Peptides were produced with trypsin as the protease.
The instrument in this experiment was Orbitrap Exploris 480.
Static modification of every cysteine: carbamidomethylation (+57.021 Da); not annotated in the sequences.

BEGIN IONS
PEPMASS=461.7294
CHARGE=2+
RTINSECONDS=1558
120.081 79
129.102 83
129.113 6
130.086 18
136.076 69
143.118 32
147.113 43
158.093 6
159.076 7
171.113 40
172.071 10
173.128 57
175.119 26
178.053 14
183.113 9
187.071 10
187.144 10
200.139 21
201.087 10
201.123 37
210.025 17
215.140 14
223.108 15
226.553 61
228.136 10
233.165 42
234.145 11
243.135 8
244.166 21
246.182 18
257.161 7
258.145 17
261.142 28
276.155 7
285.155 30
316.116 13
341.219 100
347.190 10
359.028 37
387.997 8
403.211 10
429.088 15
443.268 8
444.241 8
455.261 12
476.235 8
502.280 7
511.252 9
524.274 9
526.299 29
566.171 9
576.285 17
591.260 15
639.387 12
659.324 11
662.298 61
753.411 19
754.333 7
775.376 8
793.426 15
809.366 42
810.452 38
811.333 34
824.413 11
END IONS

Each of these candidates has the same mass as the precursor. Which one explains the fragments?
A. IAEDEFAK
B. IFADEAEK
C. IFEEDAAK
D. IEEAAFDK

Select B (IFADEAEK).

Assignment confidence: 99%
Annotated peaks: 120.081 immonium F, 129.102 y1-H2O, 130.086 y1-NH3, 147.113 y1, 233.165 a2, 258.145 y2-H2O, 276.155 y2, 316.116 internal ADE, 347.190 y3, 476.235 y4, 591.260 y5, 662.298 y6, 809.366 y7